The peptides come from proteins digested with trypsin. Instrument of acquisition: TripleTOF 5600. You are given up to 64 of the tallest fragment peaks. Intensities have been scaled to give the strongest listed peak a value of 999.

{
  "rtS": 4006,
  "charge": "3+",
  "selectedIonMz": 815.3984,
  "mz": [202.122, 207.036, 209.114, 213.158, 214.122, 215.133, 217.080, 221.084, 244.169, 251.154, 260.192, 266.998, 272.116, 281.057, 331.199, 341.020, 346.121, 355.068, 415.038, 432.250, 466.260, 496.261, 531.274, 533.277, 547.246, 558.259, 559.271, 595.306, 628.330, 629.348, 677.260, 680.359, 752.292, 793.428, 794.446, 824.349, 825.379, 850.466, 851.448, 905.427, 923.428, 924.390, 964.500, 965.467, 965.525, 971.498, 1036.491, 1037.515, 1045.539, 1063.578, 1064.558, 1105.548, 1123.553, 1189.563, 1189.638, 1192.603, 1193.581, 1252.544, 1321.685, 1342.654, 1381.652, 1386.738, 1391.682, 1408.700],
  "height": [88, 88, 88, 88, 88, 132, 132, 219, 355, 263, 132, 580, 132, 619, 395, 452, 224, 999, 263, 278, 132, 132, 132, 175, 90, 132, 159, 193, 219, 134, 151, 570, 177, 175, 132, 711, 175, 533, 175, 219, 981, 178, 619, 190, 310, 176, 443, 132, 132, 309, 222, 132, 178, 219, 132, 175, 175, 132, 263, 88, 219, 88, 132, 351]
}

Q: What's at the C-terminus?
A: That is lysine (K).

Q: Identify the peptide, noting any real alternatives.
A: LHSEQDNVLSEEVNGIFTTSPK
Posterior probability: 99%
Also possible: none close

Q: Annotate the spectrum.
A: {"y2": 244.169, "b2": 251.154, "y3": 331.199, "y4": 432.250, "y6": 680.359, "b7": 824.349, "y8": 850.466, "b8-H2O": 905.427, "b8": 923.428, "y9": 964.500, "b9": 1036.491, "y10": 1063.578, "b10-H2O": 1105.548, "b10": 1123.553, "y11": 1192.603, "y12": 1321.685, "y13-NH3": 1391.682, "y13": 1408.700}

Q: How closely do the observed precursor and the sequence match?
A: Error in ppm: -5.4 (calculated m/z 815.4028).